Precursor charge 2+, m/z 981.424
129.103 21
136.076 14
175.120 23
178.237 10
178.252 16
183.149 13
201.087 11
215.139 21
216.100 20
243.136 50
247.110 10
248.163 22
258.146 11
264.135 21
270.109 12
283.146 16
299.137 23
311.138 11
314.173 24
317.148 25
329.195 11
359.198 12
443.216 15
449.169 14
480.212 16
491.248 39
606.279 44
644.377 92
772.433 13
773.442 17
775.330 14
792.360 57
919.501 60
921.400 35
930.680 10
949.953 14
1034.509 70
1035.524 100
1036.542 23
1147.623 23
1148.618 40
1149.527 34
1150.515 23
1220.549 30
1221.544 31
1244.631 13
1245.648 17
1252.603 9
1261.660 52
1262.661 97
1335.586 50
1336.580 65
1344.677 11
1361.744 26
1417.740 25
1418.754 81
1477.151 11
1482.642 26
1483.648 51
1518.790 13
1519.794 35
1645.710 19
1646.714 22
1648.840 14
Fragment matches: 129.103 y(1)-H2O, 136.076 Y immonium, 248.163 y(2), 299.137 b(3)-H2O, 317.148 b(3), 359.198 y(3)-H2O, 449.169 internal FDAD, 480.212 b(4), 491.248 y(4), 606.279 y(5), 775.330 y(6)-NH3, 792.360 y(6), 921.400 y(7), 1149.527 y(9), 1220.549 y(10), 1221.544 y(10)+i, 1335.586 y(11), 1336.580 y(11)+i, 1482.642 y(12), 1645.710 y(13), 1646.714 y(13)+i
Call: TSQYFDADIEWDNETK
Chance of being right: 0.99
Mods: none | Formula: C86H120N20O33 | Calculated monoisotopic mass: 1960.8327 Da | Explained intensity: 33% | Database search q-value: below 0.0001 | Protein: acylaminoacyl-peptidase (dpf-5, Q9TYX1) | Residues: 180-195 | Taxon: Caenorhabditis elegans
Likely co-fragmented peptide: LEAETGVNIDFQPTGTIR (2+, m/z 981.00): 175.120 y(1), 243.136 b(2), 314.173 b(3), 443.216 b(4), 644.377 y(6), 772.433 y(7), 919.501 y(8), 1147.623 y(10), 1261.660 y(11)

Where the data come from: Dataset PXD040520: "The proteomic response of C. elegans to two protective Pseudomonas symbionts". The sample was obtained from Caenorhabditis elegans. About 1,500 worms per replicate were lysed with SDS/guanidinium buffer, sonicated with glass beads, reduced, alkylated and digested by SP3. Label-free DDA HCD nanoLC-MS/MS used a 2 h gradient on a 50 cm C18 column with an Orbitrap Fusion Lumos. Sample details: material: whole body; genotype: wild type; treatment: Pseudomonas lurida MYb11; time: 12 h post L4 (young adult); medium: peptone-free medium plates. Digestion enzyme: trypsin. Precursors were fragmented using HCD; instrument: Orbitrap Fusion Lumos.